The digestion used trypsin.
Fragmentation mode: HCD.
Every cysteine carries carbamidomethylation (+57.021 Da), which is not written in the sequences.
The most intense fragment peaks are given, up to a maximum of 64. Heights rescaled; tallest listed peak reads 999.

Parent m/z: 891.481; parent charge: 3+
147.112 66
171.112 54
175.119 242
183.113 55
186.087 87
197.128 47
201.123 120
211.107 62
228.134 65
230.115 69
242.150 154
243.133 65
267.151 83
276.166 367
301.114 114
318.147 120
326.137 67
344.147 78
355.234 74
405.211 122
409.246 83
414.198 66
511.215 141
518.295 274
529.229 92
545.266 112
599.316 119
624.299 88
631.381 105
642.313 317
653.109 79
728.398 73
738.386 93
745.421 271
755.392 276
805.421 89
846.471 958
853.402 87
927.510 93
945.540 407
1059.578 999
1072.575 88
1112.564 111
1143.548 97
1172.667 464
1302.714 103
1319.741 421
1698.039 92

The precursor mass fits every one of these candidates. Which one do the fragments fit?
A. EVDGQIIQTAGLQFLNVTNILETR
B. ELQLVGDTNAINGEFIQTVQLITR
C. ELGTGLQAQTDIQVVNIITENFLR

A fits best.

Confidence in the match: high, 99%
Ions assigned:
171.112	internal GL
175.119	y1
186.087	internal GQ
201.123	a2
211.107	b2-H2O
228.134	internal LN
230.115	internal QT
242.150	internal QI
243.133	internal LE
276.166	y2
301.114	internal DGQ
326.137	b3-H2O
344.147	b3
355.234	internal QII
405.211	y3
414.198	internal DGQI
511.215	b5-H2O
518.295	y4
529.229	b5
624.299	b6-H2O
631.381	y5
642.313	b6
728.398	y6-NH3
745.421	y6
755.392	b7
846.471	y7
945.540	y8
1059.578	y9
1112.564	b11
1172.667	y10
1302.714	y11-NH3
1319.741	y11